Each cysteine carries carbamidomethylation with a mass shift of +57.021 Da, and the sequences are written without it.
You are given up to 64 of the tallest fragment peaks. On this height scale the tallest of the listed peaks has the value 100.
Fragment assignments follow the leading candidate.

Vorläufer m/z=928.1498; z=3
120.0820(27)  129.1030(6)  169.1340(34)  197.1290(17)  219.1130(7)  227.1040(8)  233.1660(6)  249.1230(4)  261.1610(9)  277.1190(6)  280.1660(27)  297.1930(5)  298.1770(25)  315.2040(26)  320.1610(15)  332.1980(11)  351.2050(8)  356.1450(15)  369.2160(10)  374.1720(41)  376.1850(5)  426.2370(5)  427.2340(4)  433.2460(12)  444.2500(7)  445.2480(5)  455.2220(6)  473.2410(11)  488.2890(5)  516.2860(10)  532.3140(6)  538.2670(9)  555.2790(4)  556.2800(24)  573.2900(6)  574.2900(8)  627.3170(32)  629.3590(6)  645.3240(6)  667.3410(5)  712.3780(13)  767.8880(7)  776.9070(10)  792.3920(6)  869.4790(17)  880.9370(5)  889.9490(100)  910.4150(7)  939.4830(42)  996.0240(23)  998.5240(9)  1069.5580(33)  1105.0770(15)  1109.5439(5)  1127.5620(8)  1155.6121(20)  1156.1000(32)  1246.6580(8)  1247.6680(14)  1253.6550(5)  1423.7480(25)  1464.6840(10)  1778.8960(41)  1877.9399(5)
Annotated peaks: 120.0820 -> imm F; 129.1030 -> y1-H2O+; 169.1340 -> internal PV-CO; 197.1290 -> internal PV; 219.1130 -> internal AF; 227.1040 -> internal PE; 233.1660 -> internal FI-CO; 249.1230 -> a2+; 261.1610 -> internal FI; 277.1190 -> b2+; 297.1930 -> y3-H2O+; 298.1770 -> y3-NH3+; 315.2040 -> y3+; 320.1610 -> internal TAF; 332.1980 -> internal AFI; 356.1450 -> internal PEE; 369.2160 -> internal PVTA; 374.1720 -> b3+; 426.2370 -> y4-H2O+; 433.2460 -> internal TAFI; 444.2500 -> y4+; 445.2480 -> a4+; 473.2410 -> b4+; 516.2860 -> internal PVTAF; 555.2790 -> y5-H2O+; 556.2800 -> b5-H2O+; 573.2900 -> y5+; 574.2900 -> b5+; 627.3170 -> b6-H2O+; 645.3240 -> b6+; 712.3780 -> y13++; 767.8880 -> y14-H2O++; 792.3920 -> b7+; 869.4790 -> y8+; 880.9370 -> y16-H2O++; 889.9490 -> y16++; 939.4830 -> y17++; 996.0240 -> y18++; 998.5240 -> y9+; 1069.5580 -> y19++; 1105.0770 -> y20++; 1109.5439 -> y10-H2O+; 1127.5620 -> y10+; 1253.6550 -> y23++; 1423.7480 -> y13+; 1778.8960 -> y16+; 1877.9399 -> y17+
Proposed sequence: (+27.99)-TFPVTAFIVPEEPAKEEPAKEEPAK
Certainty: fair
Not ruled out: T(+27.99)FPVTAFIVPEEPAKEEPAKEEPAK (speculative)
The doubt is over which residue is modified.
Protein match: Uncharacterized protein (AXX17_At1g09210, A0A178W8C5)
Position in protein: 130-154

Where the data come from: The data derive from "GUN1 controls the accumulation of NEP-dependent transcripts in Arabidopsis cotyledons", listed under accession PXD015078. Sample species: Arabidopsis thaliana. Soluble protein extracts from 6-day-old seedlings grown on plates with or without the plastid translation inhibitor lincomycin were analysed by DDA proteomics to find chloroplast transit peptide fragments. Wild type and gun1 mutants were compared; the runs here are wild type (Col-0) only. Soluble proteins from ground 6 DAS seedlings in HEPES buffer, short SDS-PAGE, in-gel trypsin digestion; nanoLC on a 40 cm C18 column, 60 min gradient, Q Exactive HF DDA (top 30). Recorded for this sample: strain: Col-0; genotype: wild type; material: seedlings (cotyledons); treatment: lincomycin; time: 6 days after sowing; extract: soluble protein fraction. Proteolysis was carried out with trypsin.